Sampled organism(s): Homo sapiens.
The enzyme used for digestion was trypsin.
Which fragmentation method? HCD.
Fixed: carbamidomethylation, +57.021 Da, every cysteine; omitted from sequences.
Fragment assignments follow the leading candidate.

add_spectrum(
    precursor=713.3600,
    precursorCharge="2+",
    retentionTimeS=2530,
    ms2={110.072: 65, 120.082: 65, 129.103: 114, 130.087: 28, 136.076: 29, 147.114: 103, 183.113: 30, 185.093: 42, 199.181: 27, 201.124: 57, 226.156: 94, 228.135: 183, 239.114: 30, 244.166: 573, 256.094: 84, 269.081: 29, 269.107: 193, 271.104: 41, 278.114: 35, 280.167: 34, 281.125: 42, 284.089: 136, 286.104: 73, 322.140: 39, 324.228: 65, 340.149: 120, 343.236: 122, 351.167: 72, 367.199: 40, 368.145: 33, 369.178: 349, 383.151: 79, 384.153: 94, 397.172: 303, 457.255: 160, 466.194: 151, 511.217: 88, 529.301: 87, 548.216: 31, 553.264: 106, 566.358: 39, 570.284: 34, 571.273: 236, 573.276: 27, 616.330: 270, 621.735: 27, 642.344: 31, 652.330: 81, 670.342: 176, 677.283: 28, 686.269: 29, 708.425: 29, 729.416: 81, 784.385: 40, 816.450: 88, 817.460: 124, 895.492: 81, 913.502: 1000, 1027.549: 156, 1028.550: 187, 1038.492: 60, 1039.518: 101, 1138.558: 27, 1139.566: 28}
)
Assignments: {"147.114": "y1", "244.166": "y2", "343.236": "y3", "529.301": "y5", "616.330": "y6", "729.416": "y7", "816.450": "y8", "913.502": "y9", "457.255": "y9++", "1027.549": "y10", "286.104": "b2", "129.103": "y1-H2O", "130.087": "y1-NH3", "226.156": "y2-H2O", "895.492": "y9-H2O", "269.081": "b2-NH3", "183.113": "int(SL-H2O)", "185.093": "int(PS)", "201.124": "int(SL)", "228.135": "int(IN)", "571.273": "int(PSLSAD)", "1028.550": "y10 13C"}
Peptide: [Acetyl]-NEINPSLSADVPK (prob. 90%)
Mods: acetylation on the N-terminus | Formula: C61H100N16O23 | Order not shown by the fragments: N1-E2, A9-D10